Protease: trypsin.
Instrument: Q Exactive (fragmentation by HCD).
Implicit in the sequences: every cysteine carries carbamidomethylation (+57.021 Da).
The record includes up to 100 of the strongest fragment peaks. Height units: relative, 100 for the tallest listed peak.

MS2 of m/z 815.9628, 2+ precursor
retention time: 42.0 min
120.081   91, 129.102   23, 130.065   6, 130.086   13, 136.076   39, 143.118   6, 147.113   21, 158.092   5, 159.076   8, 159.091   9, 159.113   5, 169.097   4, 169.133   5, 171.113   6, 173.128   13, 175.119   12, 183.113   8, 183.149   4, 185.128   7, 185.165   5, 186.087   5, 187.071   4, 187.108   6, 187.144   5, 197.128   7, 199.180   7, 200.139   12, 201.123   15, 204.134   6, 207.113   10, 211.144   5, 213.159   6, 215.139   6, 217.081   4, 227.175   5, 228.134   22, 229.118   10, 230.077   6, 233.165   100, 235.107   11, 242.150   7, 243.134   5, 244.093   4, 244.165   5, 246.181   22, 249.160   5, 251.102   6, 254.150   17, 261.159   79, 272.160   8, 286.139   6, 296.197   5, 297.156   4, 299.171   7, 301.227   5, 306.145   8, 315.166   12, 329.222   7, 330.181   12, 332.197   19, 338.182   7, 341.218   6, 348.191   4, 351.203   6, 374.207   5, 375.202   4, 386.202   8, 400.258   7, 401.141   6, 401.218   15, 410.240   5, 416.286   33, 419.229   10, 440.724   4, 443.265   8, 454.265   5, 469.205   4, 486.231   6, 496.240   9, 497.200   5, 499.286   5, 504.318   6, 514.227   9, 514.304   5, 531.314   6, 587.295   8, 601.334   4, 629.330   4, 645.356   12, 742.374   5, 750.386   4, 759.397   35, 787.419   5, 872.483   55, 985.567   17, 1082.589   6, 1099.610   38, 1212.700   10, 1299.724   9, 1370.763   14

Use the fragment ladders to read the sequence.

The 2+ precursor at m/z 815.9628 corresponds to a neutral mass of 1629.911 Da.

Here is the y series, read from the C-terminus and starting from water plus a proton (19.018):
y1 147.113: +128.095 = K
y2 246.181: +99.068 = V
y4 416.286: +170.105 = a gap that may be A + V, or G + L/I (this step gives no order)
y5 531.314: +115.028 = D
y6 645.356: +114.042 = N
y7 759.397: +114.041 = N
y8 872.483: +113.086 = L/I
y9 985.567: +113.084 = L/I
y10 1099.610: +114.043 = N
y11 1212.700: +113.090 = L/I
y12 1299.724: +87.024 = S
y13 1370.763: +71.039 = A
Subtract the last y ion from the whole peptide (MH+): 260.16 = a gap that may be F + L/I (this step gives no order)

b series, read from the N-terminus, starting from a proton (1.007):
b2 261.159: +260.152 = a gap that may be F + L/I (this step gives no order)
b3 332.197: +71.038 = A
b4 419.229: +87.032 = S

From these steps alone: <260.152>ASLNLLNND<170.105>VK. Each L may be isoleucine.

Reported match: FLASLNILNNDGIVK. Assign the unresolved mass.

- FL: calculated 260.152, observed 260.152
- GI: calculated 170.106, observed 170.105
The whole peptide comes to 1629.909 Da, against 1629.911 measured.

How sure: firm, 99%
Fragment matches:
F immonium 120.081
y1-H2O 129.102
y1-NH3 130.086
internal-GI-CO 143.118
y1 147.113
internal-AS 159.076
internal-GI 171.113
internal-SL-CO 173.128
internal-SL-H2O 183.113
internal-LA 185.128
internal-IV-CO 185.165
internal-IL-CO 199.180
internal-LN-CO 200.139
internal-SL 201.123
internal-IV 213.159
internal-IL 227.175
internal-LN 228.134
internal-ND 230.077
a2 233.165
y2 246.181
internal-LAS-H2O 254.150
b2 261.159
internal-LAS 272.160
internal-DGI 286.139
internal-SLN-H2O 297.156
internal-SLN 315.166
b3 332.197
internal-LNI 341.218
internal-ASLN 386.202
internal-NNDG 401.141
b4-H2O 401.218
y4 416.286
b4 419.229
b5-H2O 514.304
y5 531.314
b6-NH3 629.330
y6 645.356
y7-NH3 742.374
y7 759.397
y8 872.483
y9 985.567
b10-H2O 1082.589
y10 1099.610
y11 1212.700
y12 1299.724
y13 1370.763